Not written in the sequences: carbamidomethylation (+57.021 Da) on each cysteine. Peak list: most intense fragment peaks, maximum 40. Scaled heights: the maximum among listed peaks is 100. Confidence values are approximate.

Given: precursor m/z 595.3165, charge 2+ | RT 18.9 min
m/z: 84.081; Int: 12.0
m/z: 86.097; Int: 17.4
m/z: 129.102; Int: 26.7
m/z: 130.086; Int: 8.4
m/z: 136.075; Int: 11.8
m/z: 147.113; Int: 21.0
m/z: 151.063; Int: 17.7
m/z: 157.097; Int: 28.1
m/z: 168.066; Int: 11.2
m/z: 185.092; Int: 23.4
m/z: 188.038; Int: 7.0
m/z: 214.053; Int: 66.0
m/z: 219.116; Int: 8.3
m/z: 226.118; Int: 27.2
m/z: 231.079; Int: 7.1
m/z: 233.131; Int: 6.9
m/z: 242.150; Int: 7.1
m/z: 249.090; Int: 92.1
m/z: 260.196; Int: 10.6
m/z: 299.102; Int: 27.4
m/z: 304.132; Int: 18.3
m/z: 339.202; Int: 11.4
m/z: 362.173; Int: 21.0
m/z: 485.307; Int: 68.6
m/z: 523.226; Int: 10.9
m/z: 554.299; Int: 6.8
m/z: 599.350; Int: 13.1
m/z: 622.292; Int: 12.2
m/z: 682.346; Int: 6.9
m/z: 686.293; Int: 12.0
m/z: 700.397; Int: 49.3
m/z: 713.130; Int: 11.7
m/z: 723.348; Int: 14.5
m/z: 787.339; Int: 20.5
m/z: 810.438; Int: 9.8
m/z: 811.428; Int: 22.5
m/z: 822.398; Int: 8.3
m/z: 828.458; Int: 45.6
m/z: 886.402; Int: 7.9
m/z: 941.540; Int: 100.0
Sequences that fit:
1) TM(ox)LQTNPQIK (99%)
Mods: oxidation on M2 | Calculated mass: 1188.6173 Da | Precursor error: +1.0 ppm | Protein: SOM1 protein (SMACR_07653, A0A8S8ZEI5) | Taxon: Sordaria macrospora | Residues the ladder does not order: T1-M2, P7-Q8
Peak assignments:
  147.113 y1
  260.196 y2
  485.307 y4
  599.350 y5
  700.397 y6
  828.458 y7
  941.540 y8
  249.090 b2
  362.173 b3
  129.102 y1-H2O
  130.086 y1-NH3
  810.438 y7-H2O
  811.428 y7-NH3
  185.092 b2-CH4SO
  231.079 b2-H2O
  226.118 int(PQ)
  242.150 int(LQ)
  339.202 int(PQI)
  84.081 Imm-K-NH3
  86.097 Imm-L/I

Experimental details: Taxon: Sordaria macrospora. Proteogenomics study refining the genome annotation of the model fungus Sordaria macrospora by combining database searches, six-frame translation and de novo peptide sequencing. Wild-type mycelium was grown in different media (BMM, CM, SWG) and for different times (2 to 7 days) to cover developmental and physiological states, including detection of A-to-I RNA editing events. Enzymatic digestion was performed using trypsin.